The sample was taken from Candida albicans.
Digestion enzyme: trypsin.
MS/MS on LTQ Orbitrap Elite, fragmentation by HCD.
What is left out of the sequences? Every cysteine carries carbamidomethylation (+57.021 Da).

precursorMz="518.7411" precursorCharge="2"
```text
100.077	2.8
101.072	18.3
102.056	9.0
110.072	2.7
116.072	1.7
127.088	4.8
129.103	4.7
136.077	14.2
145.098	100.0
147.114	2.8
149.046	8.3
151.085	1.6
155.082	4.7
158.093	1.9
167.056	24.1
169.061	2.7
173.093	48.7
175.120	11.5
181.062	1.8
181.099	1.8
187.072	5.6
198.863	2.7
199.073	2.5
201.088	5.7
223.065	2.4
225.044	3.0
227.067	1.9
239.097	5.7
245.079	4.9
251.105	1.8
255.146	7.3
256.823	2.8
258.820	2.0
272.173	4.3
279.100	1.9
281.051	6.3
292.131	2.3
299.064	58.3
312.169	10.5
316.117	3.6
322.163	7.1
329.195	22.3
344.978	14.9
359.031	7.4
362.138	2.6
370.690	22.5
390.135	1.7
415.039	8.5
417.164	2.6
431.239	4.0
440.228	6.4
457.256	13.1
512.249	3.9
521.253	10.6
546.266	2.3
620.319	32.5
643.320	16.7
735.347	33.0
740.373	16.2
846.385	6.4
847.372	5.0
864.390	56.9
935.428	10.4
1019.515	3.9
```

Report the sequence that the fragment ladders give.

Neutral precursor mass: 1035.468 Da, from m/z 518.7411 at charge 2+.

Beginning at water plus a proton (19.018), read the y ions from the C-terminus:
y1 175.120: +156.102 = R
y2 272.173: +97.053 = P
y3 329.195: +57.022 = G
y4 457.256: +128.061 = Q
y5 620.319: +163.063 = Y
y6 735.347: +115.028 = D
y7 864.390: +129.043 = E
y8 935.428: +71.038 = A
MH+ minus the last y ion: 101.05 = T

b series, read from the N-terminus, starting from a proton (1.007):
b2 173.093: +172.086 = perhaps A + T (order unknown)
b4 417.164: +244.071 = perhaps D + E, or M(+15.99) + P (order unknown)

Matched to TAEDYQGPR, 1035.462 Da calc.

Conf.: 0.99
Peaks accounted for:
a2: 145.098
y7: 864.390
b2: 173.093
y6: 735.347
y5: 620.319
y3: 329.195
imm Q: 101.072
imm Y: 136.077
y4: 457.256
y1: 175.120
y3-NH3: 312.169
y8: 935.428
imm E: 102.056
y2-NH3: 255.146
y7-H2O: 846.385
y4-NH3: 440.228
int(AE): 201.088
int(ED): 245.079
b2-H2O: 155.082
y2: 272.173
int(AED): 316.117
b4: 417.164
int(YQ): 292.131
y1-NH3: 158.093
int(DY): 279.100
int(ED-H2O): 227.067
int(DY-CO): 251.105